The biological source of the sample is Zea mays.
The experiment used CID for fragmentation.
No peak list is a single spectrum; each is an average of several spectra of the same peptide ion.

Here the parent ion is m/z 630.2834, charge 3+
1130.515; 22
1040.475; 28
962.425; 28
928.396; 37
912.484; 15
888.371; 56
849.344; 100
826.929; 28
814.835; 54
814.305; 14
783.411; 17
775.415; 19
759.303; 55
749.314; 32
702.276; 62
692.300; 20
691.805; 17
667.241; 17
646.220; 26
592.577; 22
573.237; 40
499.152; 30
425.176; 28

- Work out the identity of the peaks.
  849.344,y6
702.276,y5
888.371,y14 2+
759.303,b6
814.835,y13 2+
573.237,y4
749.314,y12 2+
499.152,MDHD internal
425.176,y6 2+
962.425,y7
1040.475,b9
592.577,y14 3+
1130.515,y9
692.300,y11 2+ M+1
691.805,y11 2+

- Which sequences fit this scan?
  IFMDHDPALFEEC[Carbamidomethyl]HK
Confidence: near certain, 99%